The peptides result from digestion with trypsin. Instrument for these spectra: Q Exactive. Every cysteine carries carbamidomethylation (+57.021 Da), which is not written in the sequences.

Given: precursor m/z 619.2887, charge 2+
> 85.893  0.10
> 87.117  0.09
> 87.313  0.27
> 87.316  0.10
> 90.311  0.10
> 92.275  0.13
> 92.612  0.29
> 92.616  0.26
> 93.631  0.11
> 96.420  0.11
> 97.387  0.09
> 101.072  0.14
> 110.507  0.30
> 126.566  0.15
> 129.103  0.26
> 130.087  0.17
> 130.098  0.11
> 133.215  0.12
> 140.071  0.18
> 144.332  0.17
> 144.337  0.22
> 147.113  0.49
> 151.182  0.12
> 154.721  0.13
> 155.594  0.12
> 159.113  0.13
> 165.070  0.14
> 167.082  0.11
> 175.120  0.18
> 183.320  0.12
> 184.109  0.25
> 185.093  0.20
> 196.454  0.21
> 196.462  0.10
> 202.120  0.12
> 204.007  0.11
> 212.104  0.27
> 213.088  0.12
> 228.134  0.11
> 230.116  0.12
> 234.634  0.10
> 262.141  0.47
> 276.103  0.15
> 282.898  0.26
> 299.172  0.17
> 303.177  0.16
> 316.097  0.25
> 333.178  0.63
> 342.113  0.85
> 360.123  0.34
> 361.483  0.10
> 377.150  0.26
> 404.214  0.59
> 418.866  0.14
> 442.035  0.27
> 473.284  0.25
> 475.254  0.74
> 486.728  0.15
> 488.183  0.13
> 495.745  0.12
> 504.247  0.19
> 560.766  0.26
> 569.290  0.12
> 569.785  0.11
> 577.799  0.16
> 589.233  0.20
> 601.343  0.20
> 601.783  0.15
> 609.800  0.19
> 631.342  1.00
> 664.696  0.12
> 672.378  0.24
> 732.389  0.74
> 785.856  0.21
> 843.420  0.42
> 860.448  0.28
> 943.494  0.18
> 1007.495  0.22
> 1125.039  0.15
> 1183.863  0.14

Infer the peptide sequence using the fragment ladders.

The precursor ion (m/z 619.2887, charge 2+) has a neutral mass of 1236.563 Da.

y series, reading in from the C-terminus, initial value water plus a proton (19.018):
y1 147.113: +128.095 = K
y2 262.141: +115.028 = D
y3 333.178: +71.037 = A
y4 404.214: +71.036 = A
y5 475.254: +71.040 = A
y? 631.342: +156.088 = possibly R, or G + V (order not shown)
y? 732.389: +101.047 = T
y? 860.448: +128.059 = Q
y? 1007.495: +147.047 = M(+15.99)
The gap from the last y ion to the whole peptide (MH+) is 230.08, which corresponds to possibly E + T (order not shown)

From these steps alone: (230.08 Da)M(ox)QT(156.088 Da)AAADK.

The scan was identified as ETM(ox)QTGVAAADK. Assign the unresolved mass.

ET weighs 230.090, for the gap of 230.08.
GV weighs 156.090, for the gap of 156.088.
The peptide's calculated mass is 1236.566 Da.

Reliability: very high
Explained peaks: y7 (631.342); y5 (475.254); y8 (732.389); y3 (333.178); y4 (404.214); y1 (147.113); y2 (262.141); y9-NH3 (843.420); b3-H2O (360.123); y9 (860.448); y1-H2O (129.103); int TM(ox)Q (377.150); y10 (1007.495); b5-H2O (589.233); y10++ (504.247); y1-NH3 (130.087); int GVAA (299.172); imm(Q) (101.072); b4-H2O (488.183); b2-H2O (213.088); int GVA (228.134)